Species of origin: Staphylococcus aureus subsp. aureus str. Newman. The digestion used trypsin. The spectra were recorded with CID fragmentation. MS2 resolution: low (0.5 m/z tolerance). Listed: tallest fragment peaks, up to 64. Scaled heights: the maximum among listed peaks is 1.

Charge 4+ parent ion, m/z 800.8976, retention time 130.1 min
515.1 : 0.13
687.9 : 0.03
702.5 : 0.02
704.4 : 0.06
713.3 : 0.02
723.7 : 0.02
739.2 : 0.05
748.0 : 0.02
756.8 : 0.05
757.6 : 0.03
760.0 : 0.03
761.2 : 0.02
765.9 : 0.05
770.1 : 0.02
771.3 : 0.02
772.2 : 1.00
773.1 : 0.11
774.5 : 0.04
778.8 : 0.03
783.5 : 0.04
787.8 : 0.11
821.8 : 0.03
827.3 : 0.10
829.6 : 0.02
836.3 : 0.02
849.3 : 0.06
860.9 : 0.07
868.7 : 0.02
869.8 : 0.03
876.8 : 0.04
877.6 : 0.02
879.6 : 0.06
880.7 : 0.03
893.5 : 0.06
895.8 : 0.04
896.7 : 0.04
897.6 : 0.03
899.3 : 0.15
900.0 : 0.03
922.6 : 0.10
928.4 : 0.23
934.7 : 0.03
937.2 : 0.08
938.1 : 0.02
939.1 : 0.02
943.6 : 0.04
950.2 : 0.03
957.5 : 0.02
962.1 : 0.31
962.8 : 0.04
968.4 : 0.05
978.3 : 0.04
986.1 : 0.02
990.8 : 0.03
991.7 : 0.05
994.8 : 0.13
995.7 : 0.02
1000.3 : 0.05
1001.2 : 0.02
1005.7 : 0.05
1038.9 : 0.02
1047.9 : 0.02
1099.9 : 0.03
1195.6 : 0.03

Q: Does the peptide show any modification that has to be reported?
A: Negative.

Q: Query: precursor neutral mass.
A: (m/z − 1.00728) × 4 = 3199.561 Da.

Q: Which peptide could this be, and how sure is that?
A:
1) EGMTSDTYTKVDDSQPAFINDILKVEGVK (very high, 99%)

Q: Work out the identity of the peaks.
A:
y14 3+: 515.1
y14 2+: 772.2
y22 3+ or y15-H2O 2+: 827.3
y24 3+: 899.3
y26 3+: 962.1
y18 2+: 994.8